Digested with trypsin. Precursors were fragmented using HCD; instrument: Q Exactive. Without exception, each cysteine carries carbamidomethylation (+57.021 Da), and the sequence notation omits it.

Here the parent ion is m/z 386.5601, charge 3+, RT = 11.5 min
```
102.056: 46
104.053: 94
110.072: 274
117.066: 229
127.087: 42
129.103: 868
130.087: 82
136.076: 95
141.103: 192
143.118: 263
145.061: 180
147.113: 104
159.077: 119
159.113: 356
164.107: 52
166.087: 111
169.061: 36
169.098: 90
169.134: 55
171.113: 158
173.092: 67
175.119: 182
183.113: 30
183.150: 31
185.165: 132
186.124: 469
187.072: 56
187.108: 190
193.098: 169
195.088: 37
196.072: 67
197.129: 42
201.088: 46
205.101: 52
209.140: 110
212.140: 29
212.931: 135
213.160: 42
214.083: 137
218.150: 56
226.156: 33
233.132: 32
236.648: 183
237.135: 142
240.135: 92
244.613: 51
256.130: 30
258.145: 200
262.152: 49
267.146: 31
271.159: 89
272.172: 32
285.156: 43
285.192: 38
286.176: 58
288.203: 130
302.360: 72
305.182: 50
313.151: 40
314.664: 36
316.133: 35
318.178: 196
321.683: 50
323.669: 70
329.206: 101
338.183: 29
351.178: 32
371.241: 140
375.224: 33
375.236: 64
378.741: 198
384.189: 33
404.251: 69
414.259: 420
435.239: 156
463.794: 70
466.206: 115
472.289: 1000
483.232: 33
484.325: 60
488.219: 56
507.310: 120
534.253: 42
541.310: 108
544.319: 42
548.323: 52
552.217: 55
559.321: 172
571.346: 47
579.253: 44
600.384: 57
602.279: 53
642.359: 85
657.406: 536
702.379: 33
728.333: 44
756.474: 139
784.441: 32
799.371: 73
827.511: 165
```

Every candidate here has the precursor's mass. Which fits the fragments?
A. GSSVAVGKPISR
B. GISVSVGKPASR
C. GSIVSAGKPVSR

A, GSSVAVGKPISR. Series b and y, matched ions: 15 for A, 4 for B and 5 for C.

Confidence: near certain, 99%
Peaks accounted for:
- 472.289: y4
- 657.406: y6
- 414.259: y8++
- 117.066: a2
- 258.145: internal SVA
- 378.741: y7++
- 236.648: y4++
- 175.119: y1
- 145.061: b2
- 827.511: y8
- 756.474: y7
- 214.083: b3-H2O
- 507.310: y10++
- 329.206: y6++
- 240.135: internal SVA-H2O
- 463.794: y9++
- 375.236: y3
- 600.384: y5
- 262.152: y2
- 313.151: b4-H2O
- 285.192: internal VGK
- 384.189: b5-H2O